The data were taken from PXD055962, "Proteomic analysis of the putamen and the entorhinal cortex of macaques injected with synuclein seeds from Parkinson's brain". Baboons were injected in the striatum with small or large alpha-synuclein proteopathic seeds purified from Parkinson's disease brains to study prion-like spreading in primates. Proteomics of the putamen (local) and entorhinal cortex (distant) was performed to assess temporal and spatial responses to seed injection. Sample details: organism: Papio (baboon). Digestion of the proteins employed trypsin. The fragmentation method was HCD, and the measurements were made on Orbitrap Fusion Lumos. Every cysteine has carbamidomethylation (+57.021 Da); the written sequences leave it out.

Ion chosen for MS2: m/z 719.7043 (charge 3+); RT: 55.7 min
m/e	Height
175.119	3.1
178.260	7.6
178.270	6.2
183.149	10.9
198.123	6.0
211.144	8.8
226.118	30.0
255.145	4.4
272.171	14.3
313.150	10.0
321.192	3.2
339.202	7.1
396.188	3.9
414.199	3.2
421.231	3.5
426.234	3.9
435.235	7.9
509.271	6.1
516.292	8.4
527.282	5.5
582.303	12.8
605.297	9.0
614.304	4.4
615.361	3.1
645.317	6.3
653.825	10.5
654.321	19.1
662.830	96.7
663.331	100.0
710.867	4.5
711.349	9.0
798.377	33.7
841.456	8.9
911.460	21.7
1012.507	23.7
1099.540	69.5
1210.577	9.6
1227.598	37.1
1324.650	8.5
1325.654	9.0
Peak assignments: 175.119 = y1; 255.145 = y2-NH3; 272.171 = y2; 421.231 = y7²⁺; 516.292 = y4; 615.361 = y5; 841.456 = y7
Peptide: KANILIM[Oxidation]DTGENPEVPFPR
Estimated confidence: strong
Chemical formula: C95H153N25O30S
Monoisotopic mass: 2156.0936 Da
Precursor mass error: -1.2 ppm
Matched intensity: 7%
Bonds covered: 5 of 18
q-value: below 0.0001
Protein: V-type proton ATPase subunit a (ATP6V0A1, A0A2I3LMH7)
Stretches of unproven order: K1-N12, P13-E14, P16-F17
Probable second peptide in the scan: IPQSTLSEFYPR, charge 2, m/z 719.37; its peaks: 211.144 = b2; 339.202 = b3; 426.234 = b4; 435.235 = y3; 527.282 = b5; 582.303 = y4; 711.349 = y5; 798.377 = y6; 911.460 = y7; 1012.507 = y8; 1099.540 = y9; 1227.598 = y10; 1324.650 = y11